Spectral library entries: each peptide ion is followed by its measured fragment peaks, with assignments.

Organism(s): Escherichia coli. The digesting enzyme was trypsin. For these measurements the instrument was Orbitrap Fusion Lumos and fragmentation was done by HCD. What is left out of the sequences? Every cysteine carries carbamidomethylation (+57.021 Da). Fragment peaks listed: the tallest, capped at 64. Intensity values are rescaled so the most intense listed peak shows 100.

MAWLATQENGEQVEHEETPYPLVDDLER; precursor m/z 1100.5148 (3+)
1841.863 = 8 y15 / 1712.817 = 9 y14 / 1575.761 = 11 y13 / 1549.726 = 9 / 1499.198 = 5 / 1458.670 = 6 b13 / 1456.188 = 34 y25^2+ / 1448.177 = 10
1447.190 = 7 y25-18^2+ / 1446.714 = 13 y12 / 1399.645 = 100 y24^2+ / 1390.640 = 18 y24-18^2+ / 1364.127 = 97 y23^2+ / 1358.645 = 9 / 1355.121 = 9 y23-18^2+ / 1337.605 = 5
1317.673 = 20 y11 / 1313.602 = 25 y22^2+ / 1305.092 = 23 y22-17^2+ / 1249.574 = 38 y21^2+ / 1240.567 = 12 y21-18^2+ / 1216.624 = 58 y10 / 1185.051 = 27 y20^2+ / 1172.515 = 12 b20^2+
1128.029 = 19 y19^2+ / 1094.182 = 29 / 1088.840 = 7 / 1042.457 = 18 b18^2+ / 1034.998 = 6 y17^2+ / 1033.154 = 31 y26^3+ / 1027.150 = 6 / 991.933 = 8 b17^2+
971.467 = 13 y16^2+ M+1 / 970.968 = 8 y16^2+ / 956.508 = 45 y8 / 931.437 = 9 b8 / 921.434 = 6 y15^2+ / 857.415 = 6 / 843.441 = 12 / 802.394 = 9 b7
746.371 = 7 y6 / 674.335 = 11 b6 / 659.341 = 7 y11^2+ / 656.325 = 7 b6-18 / 647.302 = 11 y5 / 608.816 = 16 y10^2+ / 573.287 = 27 b5 / 545.293 = 9 a5
532.274 = 12 y4 / 502.250 = 28 b4 / 478.758 = 6 y8^2+ / 474.255 = 10 a4 / 442.246 = 10 AWLA internal / 417.247 = 8 y3 / 389.166 = 78 b3 / 371.209 = 10 AWL internal
300.172 = 7 WL internal / 272.177 = 6 WL-28 internal / 258.124 = 10 y4-17^2+ / 203.085 = 10 b2 / 178.289 = 46 / 178.284 = 17 / 175.119 = 10 y1 / 159.092 = 52 W immonium
Confidence: 0.99